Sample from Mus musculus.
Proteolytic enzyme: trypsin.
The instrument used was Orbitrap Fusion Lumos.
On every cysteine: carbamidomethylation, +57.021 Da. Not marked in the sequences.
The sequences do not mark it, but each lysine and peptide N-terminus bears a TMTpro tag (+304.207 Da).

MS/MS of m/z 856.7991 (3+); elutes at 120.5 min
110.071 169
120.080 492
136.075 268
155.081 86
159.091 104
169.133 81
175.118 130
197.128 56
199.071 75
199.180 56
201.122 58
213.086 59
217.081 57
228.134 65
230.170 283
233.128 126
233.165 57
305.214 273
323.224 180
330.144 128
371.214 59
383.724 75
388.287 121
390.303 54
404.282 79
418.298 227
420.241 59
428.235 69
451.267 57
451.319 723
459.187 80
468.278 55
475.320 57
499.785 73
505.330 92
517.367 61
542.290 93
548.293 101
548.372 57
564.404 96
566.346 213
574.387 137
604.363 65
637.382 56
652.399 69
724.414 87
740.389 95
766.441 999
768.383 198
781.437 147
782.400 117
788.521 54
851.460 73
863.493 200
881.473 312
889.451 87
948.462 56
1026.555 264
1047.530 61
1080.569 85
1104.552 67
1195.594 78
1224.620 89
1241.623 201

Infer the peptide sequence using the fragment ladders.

Neutral precursor mass: 2567.375 Da, from m/z 856.7991 at charge 3+.

y-ion series, C-terminus onward, starting at 19.018 (water plus a proton):
y1 451.319: +432.301 = K(+304.21)
y2 566.346: +115.027 = D
y3 637.382: +71.036 = A
y4 724.414: +87.032 = S
y5 781.437: +57.023 = G
Beyond the last y ion, up to the whole peptide (MH+): 1786.95 = a gap of unknown composition

b series | from N-terminus | start H+ (1.007):
b1 418.298: +417.291 = L/I with the terminal +304.21
b2 505.330: +87.032 = S
b3 652.399: +147.069 = F
b4 766.441: +114.042 = N
b5 863.493: +97.052 = P
b6 1026.555: +163.062 = Y

The complement of y 781.437 lies 761.40 from b 1026.555: a gap of unknown composition

The steps fix LSFNPY[761.40 Da]GSADK, where a mass stands for residues that they leave open. L is written for L/I.

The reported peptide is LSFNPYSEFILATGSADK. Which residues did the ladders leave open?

- SEFILAT: calculated 761.396, observed 761.40
The whole peptide comes to 2567.377 Da, against 2567.375 measured.

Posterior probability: 0.99
Fragment matches:
451.319 y1
566.346 y2
637.382 y3
724.414 y4
781.437 y5
418.298 b1
505.330 b2
652.399 b3
766.441 b4
863.493 b5
1026.555 b6
1224.620 b8-H2O
390.303 a1
199.071 int(SE-H2O)
217.081 int(SE)
120.080 imm F
136.075 imm Y
305.214 whole tag